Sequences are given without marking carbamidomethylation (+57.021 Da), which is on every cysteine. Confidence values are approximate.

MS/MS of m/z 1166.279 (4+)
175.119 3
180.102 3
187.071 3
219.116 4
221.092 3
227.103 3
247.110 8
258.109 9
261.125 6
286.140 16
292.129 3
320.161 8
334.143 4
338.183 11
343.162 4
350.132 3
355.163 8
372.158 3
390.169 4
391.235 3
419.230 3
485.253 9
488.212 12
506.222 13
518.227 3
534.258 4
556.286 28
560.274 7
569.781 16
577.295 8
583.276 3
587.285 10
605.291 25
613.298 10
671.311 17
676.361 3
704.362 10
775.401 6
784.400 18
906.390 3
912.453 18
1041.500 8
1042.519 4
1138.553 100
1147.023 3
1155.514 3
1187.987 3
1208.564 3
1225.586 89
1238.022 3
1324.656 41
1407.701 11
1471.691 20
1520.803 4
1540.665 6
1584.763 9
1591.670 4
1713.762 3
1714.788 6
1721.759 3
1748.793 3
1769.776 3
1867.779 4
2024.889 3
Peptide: ADVYGVVANDYDANDINRDDLYEGYQEIM[+15.9949]VSPEQIDAFYR
Chance of being right: 90%
Mods: oxidation on M29 | Chemical formula: C204H297N51O73S | Calculated mass: 4661.0816 Da | Cleavages seen: 19 of 39 | Source protein: PhoH-like ATPase (phoH, Q6MPT0) | Position in protein: 146-185 | Neutral mass: 4661.087 Da | Stretches of unproven order: A1-D2, Y4-G5, N9-E27
What each peak is: 175.12 -> y1 | 338.18 -> y2 | 485.25 -> y3 | 556.29 -> y4 | 671.31 -> y5 | 784.40 -> y6 | 912.45 -> y7 | 1041.50 -> y8 | 1138.55 -> y9 | 569.78 -> y9++ | 1225.59 -> y10 | 613.30 -> y10++ | 1324.66 -> y11 | 1471.69 -> y12 | 1584.76 -> y13 | 187.07 -> b2 | 286.14 -> b3 | 506.22 -> b5 | 605.29 -> b6 | 704.36 -> b7 | 775.40 -> b8 | 1208.56 -> y10-NH3 | 488.21 -> b5-H2O | 587.29 -> b6-H2O | 577.30 -> a6 | 219.12 -> int M[+15.9949]V-CO | 221.09 -> int YG | 227.10 -> int PE | 247.11 -> int M[+15.9949]V | 258.11 -> int QE | 261.13 -> int IM[+15.9949] | 292.13 -> int YQ | 320.16 -> int VYG | 334.14 -> int M[+15.9949]VS | 343.16 -> int NDI | 350.13 -> int YDA | 355.16 -> int PEQ | 372.16 -> int EIM[+15.9949]-H2O | 390.17 -> int EIM[+15.9949] | 419.23 -> int VYGV | 518.23 -> int QEIM[+15.9949] | 534.26 -> int YQEI | 583.28 -> int PEQID

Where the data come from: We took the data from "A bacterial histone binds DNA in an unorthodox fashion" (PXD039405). The sample: organism: Bdellovibrio bacteriovorus; material: cells; extract: whole cell extract; method: Q Exactive, HCD, 120 min gradient. Proteolysis was carried out with trypsin. Peptide fragmentation: HCD.